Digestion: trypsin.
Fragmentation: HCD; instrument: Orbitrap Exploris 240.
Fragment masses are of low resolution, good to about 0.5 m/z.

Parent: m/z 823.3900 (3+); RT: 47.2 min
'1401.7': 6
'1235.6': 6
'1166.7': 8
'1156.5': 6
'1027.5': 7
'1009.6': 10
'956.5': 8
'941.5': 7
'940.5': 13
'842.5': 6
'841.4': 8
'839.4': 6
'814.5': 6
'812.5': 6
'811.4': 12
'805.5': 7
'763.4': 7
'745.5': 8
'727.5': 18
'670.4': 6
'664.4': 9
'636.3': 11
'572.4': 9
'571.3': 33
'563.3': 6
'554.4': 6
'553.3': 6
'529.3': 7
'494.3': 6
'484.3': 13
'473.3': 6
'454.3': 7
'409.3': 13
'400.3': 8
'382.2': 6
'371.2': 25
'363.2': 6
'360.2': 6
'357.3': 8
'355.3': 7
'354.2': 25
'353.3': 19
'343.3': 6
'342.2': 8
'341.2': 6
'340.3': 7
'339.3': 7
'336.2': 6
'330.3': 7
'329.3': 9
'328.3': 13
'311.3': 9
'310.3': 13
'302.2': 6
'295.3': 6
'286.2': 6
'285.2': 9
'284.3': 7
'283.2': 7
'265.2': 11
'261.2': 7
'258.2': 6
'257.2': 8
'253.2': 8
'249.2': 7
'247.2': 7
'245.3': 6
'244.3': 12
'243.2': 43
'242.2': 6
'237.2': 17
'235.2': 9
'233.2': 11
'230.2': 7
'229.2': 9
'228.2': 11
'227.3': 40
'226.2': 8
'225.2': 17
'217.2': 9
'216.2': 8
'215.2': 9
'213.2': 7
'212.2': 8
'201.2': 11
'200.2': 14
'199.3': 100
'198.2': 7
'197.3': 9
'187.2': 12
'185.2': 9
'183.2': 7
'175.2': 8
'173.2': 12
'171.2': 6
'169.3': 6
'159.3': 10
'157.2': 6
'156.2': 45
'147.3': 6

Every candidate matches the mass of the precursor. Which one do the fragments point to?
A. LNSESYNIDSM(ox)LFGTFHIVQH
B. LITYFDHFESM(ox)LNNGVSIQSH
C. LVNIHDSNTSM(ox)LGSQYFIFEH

LITYFDHFESM(ox)LNNGVSIQSH, labeled B. Count of matched b and y ions: 3 for A, 14 for B and 4 for C.

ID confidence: high
Fragment annotation: y1 (156.2) | a2 (199.3) | y2-H2O (225.2) | b2 (227.3) | y2 (243.2) | b3-H2O (310.3) | b3 (328.3) | y3-H2O (353.3) | y3-NH3 (354.2) | y3-NH3 iso1 (355.3) | y3 (371.2) | b4-H2O (473.3) | y4 (484.3) | y5-H2O (553.3) | y5 (571.3) | y5 iso1 (572.4) | y6 (670.4) | y7 (727.5) | b13 2+ (814.5) | y8 (841.4) | b16-H2O 2+ (940.5) | a8 (1009.6) | b9 (1166.7) | b10-H2O (1235.6)